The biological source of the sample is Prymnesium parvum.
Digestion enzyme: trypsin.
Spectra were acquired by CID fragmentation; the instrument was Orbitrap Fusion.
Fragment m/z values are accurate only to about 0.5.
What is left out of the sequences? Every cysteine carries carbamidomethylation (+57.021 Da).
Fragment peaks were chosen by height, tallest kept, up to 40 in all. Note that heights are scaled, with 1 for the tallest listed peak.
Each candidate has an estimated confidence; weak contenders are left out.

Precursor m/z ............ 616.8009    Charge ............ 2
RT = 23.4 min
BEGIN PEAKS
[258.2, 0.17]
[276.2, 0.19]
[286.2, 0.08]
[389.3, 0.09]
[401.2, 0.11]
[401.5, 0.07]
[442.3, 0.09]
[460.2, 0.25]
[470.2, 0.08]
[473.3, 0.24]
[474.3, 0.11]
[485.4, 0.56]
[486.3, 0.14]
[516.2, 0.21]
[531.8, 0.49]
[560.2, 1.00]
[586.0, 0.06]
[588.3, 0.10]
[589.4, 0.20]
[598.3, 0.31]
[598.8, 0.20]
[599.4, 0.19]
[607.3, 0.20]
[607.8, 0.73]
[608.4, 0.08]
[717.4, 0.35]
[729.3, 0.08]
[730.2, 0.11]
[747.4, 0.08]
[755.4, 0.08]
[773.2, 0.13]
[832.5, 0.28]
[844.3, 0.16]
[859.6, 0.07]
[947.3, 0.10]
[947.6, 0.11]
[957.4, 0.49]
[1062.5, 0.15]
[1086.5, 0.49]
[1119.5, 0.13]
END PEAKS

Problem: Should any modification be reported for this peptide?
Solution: None.

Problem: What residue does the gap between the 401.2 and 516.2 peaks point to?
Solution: The residue mass of aspartate (D) is 115.0, which matches the gap of 115.0.

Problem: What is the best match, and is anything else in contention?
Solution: IGDDDKEAIEK
Confidence: very high

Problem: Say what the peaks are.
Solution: a3 or y2-H2O at 258.2; y2 at 276.2; b3 at 286.2; y3 at 389.3; b4 at 401.2; y4-H2O at 442.3; y4 at 460.2; b9-H2O^2 at 470.2; b5 at 516.2; y9^2 at 531.8; y10^2 at 560.2; y5 at 589.4; p-H2O^2 at 607.8; y6 at 717.4; b7-H2O at 755.4; b7 at 773.2; y7 at 832.5; b8 at 844.3; y8 at 947.6; b9 at 957.4; y9 at 1062.5; b10 at 1086.5; y10 at 1119.5

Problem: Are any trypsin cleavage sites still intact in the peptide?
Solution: n = 1; after K6.

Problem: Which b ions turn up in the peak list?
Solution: b3, b4, b5, b7, b8, b9 and b10.

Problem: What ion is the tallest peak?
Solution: The identity of the m/z 560.2 peak is y10^2: the last 10 residues (GDDDKEAIEK), charge 2+.

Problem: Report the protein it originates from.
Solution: Uncharacterized protein (AB1Y20_014575, A0AB34IES0), residues 583 to 593.